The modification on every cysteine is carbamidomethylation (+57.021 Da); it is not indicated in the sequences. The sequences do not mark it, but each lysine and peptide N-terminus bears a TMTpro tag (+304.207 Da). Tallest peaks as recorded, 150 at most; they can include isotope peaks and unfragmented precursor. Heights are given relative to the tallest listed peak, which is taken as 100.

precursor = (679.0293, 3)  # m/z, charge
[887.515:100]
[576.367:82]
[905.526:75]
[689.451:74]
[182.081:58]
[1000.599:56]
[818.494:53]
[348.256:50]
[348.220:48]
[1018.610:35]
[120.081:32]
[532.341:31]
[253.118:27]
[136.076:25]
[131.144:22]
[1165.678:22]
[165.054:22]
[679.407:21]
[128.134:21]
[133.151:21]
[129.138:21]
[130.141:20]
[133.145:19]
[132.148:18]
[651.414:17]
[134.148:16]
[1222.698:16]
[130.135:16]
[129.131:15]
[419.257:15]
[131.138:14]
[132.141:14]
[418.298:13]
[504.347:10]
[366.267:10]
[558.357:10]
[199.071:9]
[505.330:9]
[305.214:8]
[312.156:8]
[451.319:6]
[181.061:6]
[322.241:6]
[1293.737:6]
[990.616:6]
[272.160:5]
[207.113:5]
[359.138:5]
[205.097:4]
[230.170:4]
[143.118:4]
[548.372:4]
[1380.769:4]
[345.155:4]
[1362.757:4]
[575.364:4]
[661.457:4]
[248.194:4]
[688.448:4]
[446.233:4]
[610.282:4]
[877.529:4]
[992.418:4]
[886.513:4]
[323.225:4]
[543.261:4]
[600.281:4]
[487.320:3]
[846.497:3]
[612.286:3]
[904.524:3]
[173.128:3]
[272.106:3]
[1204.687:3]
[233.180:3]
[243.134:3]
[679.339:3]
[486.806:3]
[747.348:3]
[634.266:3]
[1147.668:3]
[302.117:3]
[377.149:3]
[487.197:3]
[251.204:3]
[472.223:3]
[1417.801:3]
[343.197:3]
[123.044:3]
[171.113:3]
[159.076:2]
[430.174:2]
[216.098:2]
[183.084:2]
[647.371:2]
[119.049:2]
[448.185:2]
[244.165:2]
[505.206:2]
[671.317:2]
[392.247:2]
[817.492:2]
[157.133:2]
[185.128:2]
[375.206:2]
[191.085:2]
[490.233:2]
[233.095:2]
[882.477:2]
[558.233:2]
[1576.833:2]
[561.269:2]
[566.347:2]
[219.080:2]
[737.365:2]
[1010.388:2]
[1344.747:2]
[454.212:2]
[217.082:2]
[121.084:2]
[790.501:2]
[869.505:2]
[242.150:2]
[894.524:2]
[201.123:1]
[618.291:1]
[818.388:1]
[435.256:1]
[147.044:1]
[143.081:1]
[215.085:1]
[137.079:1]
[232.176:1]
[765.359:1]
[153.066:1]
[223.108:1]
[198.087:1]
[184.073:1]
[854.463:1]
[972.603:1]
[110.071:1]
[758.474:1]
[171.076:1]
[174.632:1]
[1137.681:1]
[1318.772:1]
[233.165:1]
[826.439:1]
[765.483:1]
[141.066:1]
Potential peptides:
1. ISAIESLFGASMTGIAY, probability 0.99
Intensity explained: 71%
Bonds covered: 13 of 16
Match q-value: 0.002
Order not shown by the fragments: M12-I15
Assignments: Imm-F at 120.081, Imm-F isotope at 121.084, reporter ion at 128.134, reporter ion at 129.131, reporter ion at 129.138, reporter ion at 130.135, reporter ion at 130.141, reporter ion at 131.138, reporter ion at 131.144, reporter ion at 132.141, reporter ion at 132.148, reporter ion at 133.145, reporter ion at 133.151, reporter ion at 134.148, Imm-Y at 136.076, Imm-Y isotope at 137.079, internal SA-18 at 141.066, internal GI-28 at 143.118, internal AI-28 at 157.133, internal SA at 159.076, internal GI at 171.113, internal SL-28 at 173.128, y1 at 182.081, y1 isotope at 183.084, internal AI at 185.128, internal SM-28 at 191.085, internal GAS-18 at 198.087, internal ES-18 at 199.071, internal SL at 201.123, internal FG at 205.097, internal MT-18 at 215.085, internal GAS at 216.098, internal ES at 217.082, internal SM at 219.080, internal MT at 233.095, internal GIA at 242.150, internal IE at 243.134, y2 at 253.118, internal SAI at 272.160, tag ion at 305.214, internal TGIA at 343.197, internal SMTG at 377.149, b1 at 418.298, b2-18 at 487.320, b2 at 505.330, a3 at 548.372, b3-18 at 558.357, b3 at 576.367, a4 at 661.457, b4 at 689.451, a5 at 790.501, b5 at 818.494, a6 at 877.529, b6-18 at 887.515, b6 at 905.526, a7 at 990.616, b7-18 at 1000.599, b7 at 1018.610, a8 at 1137.681, b8-18 at 1147.668, b8 at 1165.678, b9-18 at 1204.687, b9 at 1222.698, b10 at 1293.737, b11-18 at 1362.757, b11 at 1380.769

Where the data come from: The sample derives from Rattus norvegicus. Proteolytic enzyme: trypsin. Recorded on Q Exactive HF.